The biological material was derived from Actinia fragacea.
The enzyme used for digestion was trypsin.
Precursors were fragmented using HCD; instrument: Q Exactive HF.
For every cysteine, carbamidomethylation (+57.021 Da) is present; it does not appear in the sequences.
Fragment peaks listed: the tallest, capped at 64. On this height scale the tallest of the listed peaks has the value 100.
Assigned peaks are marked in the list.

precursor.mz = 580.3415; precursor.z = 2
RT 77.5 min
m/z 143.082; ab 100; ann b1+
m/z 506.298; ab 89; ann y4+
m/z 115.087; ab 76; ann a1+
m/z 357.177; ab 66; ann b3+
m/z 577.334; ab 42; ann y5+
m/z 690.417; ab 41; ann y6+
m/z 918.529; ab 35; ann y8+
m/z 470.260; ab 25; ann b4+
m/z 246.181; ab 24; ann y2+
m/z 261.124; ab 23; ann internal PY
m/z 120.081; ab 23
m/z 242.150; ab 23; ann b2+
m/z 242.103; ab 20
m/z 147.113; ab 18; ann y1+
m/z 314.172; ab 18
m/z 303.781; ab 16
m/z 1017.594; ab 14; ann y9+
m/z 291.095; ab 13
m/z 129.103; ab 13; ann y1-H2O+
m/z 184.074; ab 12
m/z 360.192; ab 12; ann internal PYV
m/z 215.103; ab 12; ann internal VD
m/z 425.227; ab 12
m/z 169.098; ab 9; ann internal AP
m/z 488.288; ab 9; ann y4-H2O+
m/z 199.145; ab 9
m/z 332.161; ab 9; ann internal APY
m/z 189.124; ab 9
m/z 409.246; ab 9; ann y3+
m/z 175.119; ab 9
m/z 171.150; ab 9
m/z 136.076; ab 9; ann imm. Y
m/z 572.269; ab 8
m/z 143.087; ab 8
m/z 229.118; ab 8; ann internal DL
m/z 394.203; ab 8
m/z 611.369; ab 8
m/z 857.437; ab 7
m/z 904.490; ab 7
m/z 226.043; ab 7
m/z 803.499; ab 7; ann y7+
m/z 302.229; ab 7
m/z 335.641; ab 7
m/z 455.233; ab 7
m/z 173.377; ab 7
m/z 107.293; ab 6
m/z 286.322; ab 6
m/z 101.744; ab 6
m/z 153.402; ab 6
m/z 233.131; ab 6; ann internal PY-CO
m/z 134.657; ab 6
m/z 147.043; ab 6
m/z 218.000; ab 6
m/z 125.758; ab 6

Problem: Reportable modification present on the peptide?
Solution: Modified: yes (carbamylation on the N-terminus).

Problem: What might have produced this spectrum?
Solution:
1. (carb)-VVDLLAPYVK (90%)

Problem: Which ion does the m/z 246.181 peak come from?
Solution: m/z 246.181 is due to y2+, that is, the last 2 residues (VK), charge 1+.